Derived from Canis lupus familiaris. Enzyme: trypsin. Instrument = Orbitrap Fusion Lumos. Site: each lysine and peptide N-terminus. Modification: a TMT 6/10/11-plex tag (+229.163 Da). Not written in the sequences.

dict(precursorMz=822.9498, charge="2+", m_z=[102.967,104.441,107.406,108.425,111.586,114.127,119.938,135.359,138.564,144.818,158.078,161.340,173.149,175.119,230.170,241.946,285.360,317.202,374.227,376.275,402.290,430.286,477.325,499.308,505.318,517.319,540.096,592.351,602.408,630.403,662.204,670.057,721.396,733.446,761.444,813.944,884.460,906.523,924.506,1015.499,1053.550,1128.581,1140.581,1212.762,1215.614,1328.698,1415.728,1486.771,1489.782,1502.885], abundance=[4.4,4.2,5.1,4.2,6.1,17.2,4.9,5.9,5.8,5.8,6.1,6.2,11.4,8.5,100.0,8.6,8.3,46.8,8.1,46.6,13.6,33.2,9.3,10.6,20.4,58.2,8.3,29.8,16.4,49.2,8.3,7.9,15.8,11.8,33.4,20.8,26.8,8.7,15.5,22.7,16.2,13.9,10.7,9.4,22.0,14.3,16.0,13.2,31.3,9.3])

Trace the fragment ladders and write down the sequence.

The precursor at m/z 822.9498 with charge 2+ has a neutral mass of 1643.885 Da.

Starting from water plus a proton (19.018), the y series reads from the C-terminus:
y1 376.275: +357.257 = K(+229.16)
y2 505.318: +129.043 = E
y3 592.351: +87.033 = S
y4 721.396: +129.045 = E
y5 884.460: +163.064 = Y
y6 1015.499: +131.039 = M
y7 1128.581: +113.082 = L/I
y8 1215.614: +87.033 = S
y9 1328.698: +113.084 = L/I
The whole peptide (MH+) lies 316.19 above the last y ion, matching S with the terminal +229.16

The b ladder begins at 1.007 (a proton) and is read from the N-terminus:
b1 317.202: +316.195 = S with the terminal +229.16
b2 430.286: +113.084 = L/I
b3 517.319: +87.033 = S
b4 630.403: +113.084 = L/I
b5 761.444: +131.041 = M
b6 924.506: +163.062 = Y
b7 1053.550: +129.044 = E
b8 1140.581: +87.031 = S
Step from the last b ion to MH+ less water: 486.30 = perhaps E + K(+229.16) (order unknown)

Match = SLSLMYESEK, mass (calc.) = 1643.885 Da. Telling L from I takes more than these masses.

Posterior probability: 99%
Labelled peaks: 376.275 = y1, 505.318 = y2, 592.351 = y3, 721.396 = y4, 884.460 = y5, 1015.499 = y6, 1128.581 = y7, 1215.614 = y8, 1328.698 = y9, 317.202 = b1, 430.286 = b2, 517.319 = b3, 630.403 = b4, 761.444 = b5, 924.506 = b6, 1053.550 = b7, 1140.581 = b8, 499.308 = b3-18, 402.290 = a2, 602.408 = a4, 733.446 = a5, 813.944 = precursor-18^2, 230.170 = cleaved tag